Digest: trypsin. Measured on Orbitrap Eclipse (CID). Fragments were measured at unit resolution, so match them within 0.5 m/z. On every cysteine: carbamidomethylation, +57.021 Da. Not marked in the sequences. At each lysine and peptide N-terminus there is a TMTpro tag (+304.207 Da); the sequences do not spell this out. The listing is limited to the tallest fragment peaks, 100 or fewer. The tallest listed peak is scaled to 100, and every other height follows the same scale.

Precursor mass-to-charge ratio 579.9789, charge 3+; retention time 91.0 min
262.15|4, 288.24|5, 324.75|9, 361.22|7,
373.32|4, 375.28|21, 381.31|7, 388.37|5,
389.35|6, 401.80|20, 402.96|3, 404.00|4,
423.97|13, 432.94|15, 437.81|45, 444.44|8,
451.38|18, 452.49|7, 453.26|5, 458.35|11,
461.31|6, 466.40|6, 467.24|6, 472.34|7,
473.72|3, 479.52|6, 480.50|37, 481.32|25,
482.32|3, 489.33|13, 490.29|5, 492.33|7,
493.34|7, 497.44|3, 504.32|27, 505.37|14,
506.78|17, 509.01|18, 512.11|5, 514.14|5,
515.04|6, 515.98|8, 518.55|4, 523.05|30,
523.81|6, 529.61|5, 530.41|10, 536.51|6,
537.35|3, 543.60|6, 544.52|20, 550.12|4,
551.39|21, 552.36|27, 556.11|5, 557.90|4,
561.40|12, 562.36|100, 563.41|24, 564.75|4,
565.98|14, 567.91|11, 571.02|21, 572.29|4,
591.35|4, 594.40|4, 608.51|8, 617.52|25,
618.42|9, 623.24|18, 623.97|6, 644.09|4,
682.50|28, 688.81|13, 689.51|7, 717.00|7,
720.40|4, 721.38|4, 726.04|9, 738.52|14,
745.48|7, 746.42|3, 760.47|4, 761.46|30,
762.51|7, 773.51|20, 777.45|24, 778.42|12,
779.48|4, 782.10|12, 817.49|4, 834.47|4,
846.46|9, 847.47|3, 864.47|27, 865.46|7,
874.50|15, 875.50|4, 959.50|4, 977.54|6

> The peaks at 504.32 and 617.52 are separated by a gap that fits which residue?
Observed 113.20, residue mass 113.08, matched to leucine or isoleucine (L/I).

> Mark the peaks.
y2 at 288.24, y3 at 375.28, y4 at 504.32, y5 at 617.52, y6 at 777.45, y7 at 864.47, y7++ at 432.94, y8 at 977.54, y8++ at 489.33, y10++ at 594.40, b2 at 551.39, b4 at 761.46, b5 at 874.50, b5++ at 437.81, b7++ at 561.40, b9++ at 682.50, b10++ at 726.04, y8-H2O++ at 480.50, b7-H2O++ at 552.36, b11-H2O++ at 773.51, y7-H2O or a5 at 846.46, y5 13C at 618.42, b4 13C at 762.51, y6 13C at 778.42, y7 13C at 865.46, b5 13C at 875.50

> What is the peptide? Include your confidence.
  DMPLLSCLESLR, probability 99%

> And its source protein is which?
Protein diaphanous homolog 1 (DIAPH1, O60610), residues 158 to 169.